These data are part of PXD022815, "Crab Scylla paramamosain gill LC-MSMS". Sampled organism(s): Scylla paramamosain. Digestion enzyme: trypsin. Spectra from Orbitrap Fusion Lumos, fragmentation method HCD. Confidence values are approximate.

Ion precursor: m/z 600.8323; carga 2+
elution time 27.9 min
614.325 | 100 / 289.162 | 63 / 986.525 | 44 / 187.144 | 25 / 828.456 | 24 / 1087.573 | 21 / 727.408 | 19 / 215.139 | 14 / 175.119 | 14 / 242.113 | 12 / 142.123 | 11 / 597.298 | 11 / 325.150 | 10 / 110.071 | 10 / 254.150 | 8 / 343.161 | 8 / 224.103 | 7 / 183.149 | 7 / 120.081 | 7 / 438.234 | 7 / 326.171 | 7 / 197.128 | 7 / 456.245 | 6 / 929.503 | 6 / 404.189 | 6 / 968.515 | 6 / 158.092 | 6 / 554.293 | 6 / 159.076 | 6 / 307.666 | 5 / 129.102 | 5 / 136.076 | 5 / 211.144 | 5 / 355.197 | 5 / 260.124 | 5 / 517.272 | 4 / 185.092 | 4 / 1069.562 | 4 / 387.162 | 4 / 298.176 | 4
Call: ITGTTLPIDGGR
How sure: 99%
Molecular formula: C51H89N15O18; Calculated monoisotopic mass: 1199.6510 Da; Mass error: -0.8 ppm; Bond coverage: 10 of 11; Protein: Ketoreductase domain-containing protein (O3P69_001147, A0AAW0UNY0); Taxon: Scylla paramamosain
Explained peaks:
- y1 +R, 175.12
- y3 +GG, 289.16
- y4 +D, 404.19
- y5 +I, 517.27
- y6 +P, 614.33
- y6 2+, 307.67
- y7 +L, 727.41
- y8 +T, 828.46
- y9 +T, 929.50
- y10 +G, 986.53
- y11 +T, 1087.57
- b2 +IT, 215.14
- y1-NH3, 158.09
- y4-NH3, 387.16
- y6-NH3, 597.30
- y10-H2O, 968.52
- y11-H2O, 1069.56
- b2-H2O, 197.13
- b3-H2O, 254.15
- b4-H2O, 355.20
- b5-H2O, 456.25
- a2, 187.14
- TG internal, 159.08
- LP-CO internal, 183.15
- LP internal, 211.14
- TGT-H2O internal, 242.11
- TGT internal, 260.12
- PID internal, 326.17
- IDGG internal, 343.16